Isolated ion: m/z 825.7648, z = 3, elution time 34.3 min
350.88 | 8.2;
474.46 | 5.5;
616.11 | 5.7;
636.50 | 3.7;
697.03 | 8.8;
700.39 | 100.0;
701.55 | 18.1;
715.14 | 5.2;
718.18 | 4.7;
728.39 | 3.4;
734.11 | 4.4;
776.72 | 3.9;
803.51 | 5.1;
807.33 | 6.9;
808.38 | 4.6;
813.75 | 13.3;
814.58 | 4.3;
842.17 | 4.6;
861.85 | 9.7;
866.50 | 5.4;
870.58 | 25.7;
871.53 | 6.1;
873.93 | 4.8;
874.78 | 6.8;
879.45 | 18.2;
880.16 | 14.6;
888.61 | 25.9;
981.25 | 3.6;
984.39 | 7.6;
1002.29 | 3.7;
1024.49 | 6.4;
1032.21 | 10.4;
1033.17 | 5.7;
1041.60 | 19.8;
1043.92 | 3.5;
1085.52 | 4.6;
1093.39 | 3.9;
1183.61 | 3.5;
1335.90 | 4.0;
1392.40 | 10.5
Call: LIKDGDTVTTSGFVGNGIPEALDR - 0.90
Calculated monoisotopic mass: 2474.2653 Da
Precursor error: +2.9 ppm
Backbone bonds with an ion: 6 of 23
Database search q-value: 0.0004
Stretches of unproven order: L1-F13, G15-N16, P19-E20, A21-R24
Ion assignments:
- 474.46: y4+
- 700.39: y6+ +PE
- 350.88: y6++
- 813.75: y7+ +I
- 870.58: y8+ +G
- 1041.60: y10+ +GN
- 1335.90: b13+
- 718.18: b14++ +V
- 803.51: b16++ +GN
- 888.61: b18++ +GI
- 1024.49: y10-NH3+
- 879.45: b18-H2O++
- 701.55: y6+ iso1
- 871.53: y8+ iso1

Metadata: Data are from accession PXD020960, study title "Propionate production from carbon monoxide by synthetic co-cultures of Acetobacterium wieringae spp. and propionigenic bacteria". The study's record names Acetobacterium wieringae and Anaerotignum neopropionicum DSM 3847. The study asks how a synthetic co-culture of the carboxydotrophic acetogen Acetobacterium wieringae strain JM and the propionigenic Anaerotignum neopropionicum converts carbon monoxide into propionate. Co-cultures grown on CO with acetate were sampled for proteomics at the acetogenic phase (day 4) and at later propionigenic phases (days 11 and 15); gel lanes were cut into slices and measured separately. Experimental condition: strain: Acetobacterium wieringae strain JM + Anaerotignum neopropionicum DSM 3847; material: cell pellet; treatment: carbon monoxide with 20 mM acetate; medium: basal medium with 1 mM formate, 0.1 g/L yeast extract, 20 mM acetate, CO/N2/CO2 (50:30:20) headspace; time: day 15; extract: SDS lysate, in-gel trypsin digest; fraction: gel slice 1. Enzymatic digestion was performed using trypsin. These are CID spectra acquired on LTQ Orbitrap. Expect fragment mass errors of up to 0.5 m/z.